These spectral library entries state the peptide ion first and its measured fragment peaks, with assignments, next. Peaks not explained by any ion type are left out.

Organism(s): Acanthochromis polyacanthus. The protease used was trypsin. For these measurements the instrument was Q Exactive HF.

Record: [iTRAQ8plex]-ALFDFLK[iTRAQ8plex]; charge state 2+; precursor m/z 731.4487
305.211 29 tag ion
348.251 10 a1
376.247 100 b1
451.314 52 y1
461.334 10 a2
489.332 40 b2
564.396 11 y2
608.410 4 a3
636.402 13 b3
711.465 19 y3
751.428 44 b4
826.491 7 y4
898.493 18 b5
973.553 8 y5
1011.593 13 b6
1086.640 13 y6
ID confidence: firm, 99%

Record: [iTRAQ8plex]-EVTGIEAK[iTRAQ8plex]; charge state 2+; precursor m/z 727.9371
305.210 56 tag ion
434.253 100 b1
451.316 73 y1
522.352 26 y2
533.320 31 b2
691.392 21 b4
804.469 18 b5
922.543 15 y6
933.513 21 b6
1004.544 14 b7
1021.606 21 y7
ID confidence: firm, 99%